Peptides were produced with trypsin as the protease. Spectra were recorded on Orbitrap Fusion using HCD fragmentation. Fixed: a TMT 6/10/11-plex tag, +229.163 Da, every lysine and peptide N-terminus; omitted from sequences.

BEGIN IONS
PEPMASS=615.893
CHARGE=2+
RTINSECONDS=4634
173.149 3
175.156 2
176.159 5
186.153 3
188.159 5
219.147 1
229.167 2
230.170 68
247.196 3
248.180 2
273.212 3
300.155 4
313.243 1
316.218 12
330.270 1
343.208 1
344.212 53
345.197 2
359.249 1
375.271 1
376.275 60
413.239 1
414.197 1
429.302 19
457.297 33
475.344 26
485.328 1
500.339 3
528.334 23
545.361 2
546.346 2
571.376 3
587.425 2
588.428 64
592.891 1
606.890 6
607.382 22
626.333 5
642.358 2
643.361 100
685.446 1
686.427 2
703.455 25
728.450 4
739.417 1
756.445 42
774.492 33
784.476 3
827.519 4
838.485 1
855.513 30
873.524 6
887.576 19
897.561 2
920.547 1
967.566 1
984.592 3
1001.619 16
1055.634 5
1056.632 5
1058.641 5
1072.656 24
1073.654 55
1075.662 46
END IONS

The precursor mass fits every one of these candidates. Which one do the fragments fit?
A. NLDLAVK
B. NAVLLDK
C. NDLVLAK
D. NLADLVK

D, i.e. NLADLVK.

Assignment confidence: high, 99%
Fragment matches: 643.36 (b4); 230.17 (whole tag); 588.43 (y3); 376.28 (y1); 344.21 (b1); 756.45 (b5); 774.49 (y5); 457.30 (b2); 855.51 (b6); 475.34 (y2); 703.46 (y4); 528.33 (b3); 607.38 (precursor-NH3++); 429.30 (a2); 887.58 (y6); 316.22 (a1); 606.89 (precursor-H2O++); 626.33 (b4-NH3); 827.52 (a6); 728.45 (a5); 300.16 (internal LAD); 500.34 (a3); 686.43 (y4-NH3); 739.42 (b5-NH3); 685.45 (y4-H2O); 359.25 (y1-NH3); 838.49 (b6-NH3); 413.24 (internal LADL)